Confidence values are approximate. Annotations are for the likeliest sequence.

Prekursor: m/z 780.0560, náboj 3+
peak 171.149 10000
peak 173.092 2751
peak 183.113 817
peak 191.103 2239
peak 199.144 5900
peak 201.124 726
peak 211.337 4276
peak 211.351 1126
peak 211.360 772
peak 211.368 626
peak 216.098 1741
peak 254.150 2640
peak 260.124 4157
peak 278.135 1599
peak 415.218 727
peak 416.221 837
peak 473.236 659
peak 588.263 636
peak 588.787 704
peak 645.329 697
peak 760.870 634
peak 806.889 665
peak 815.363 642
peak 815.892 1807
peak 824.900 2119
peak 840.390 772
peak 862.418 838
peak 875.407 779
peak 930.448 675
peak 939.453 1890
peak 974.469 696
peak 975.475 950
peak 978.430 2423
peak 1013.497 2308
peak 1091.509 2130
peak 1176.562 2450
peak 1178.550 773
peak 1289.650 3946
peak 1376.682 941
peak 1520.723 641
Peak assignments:
a2 171.15
y2-H2O 173.09
int(LS-H2O) 183.11
y2 191.10
b2 199.14
int(LS) 201.12
int(SQ) 216.10
y3-H2O 260.12
y3 278.14
b11++ 588.79
b12++ 645.33
b15++ 760.87
b16-H2O++ 815.89
b16++ 824.90
b18-NH3++ 930.45
b19++ 974.47
b10 1013.50
b11 1176.56
b12 1289.65
b13 1376.68
b15 1520.72
Rank 1: VVSQADARGEYLSGSQLDALSAT [probable]
Modified residues: none
Formula: C98H160N28O38
Precursor mass error: +0.6 ppm
Termini: one end was not made by the enzyme
Stretches of unproven order: S3-E10, G14-S15, L17-A19, A22-T23

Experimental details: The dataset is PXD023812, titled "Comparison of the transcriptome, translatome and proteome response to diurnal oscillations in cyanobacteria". The material is from Synechocystis sp. PCC 6803 substr. GT-I. The study asks why oscillating transcription under day-night cycles does not translate into oscillating protein levels in cyanobacteria. Synechocystis sp. PCC 6803 was grown in a turbidostat photobioreactor under an artificial sinusoidal day-night light regime and sampled at five diurnal time points in duplicate. The runs are the shotgun proteomics layer of a transcriptome, translatome and proteome comparison. Sample details: strain: PCC 6803 substrain GT-I; material: cells; medium: BG-11; setting: turbidostat photobioreactor, artificial day-night light regime, 7% CO2. The proteins had been digested by trypsin. These are HCD spectra acquired on Q Exactive HF.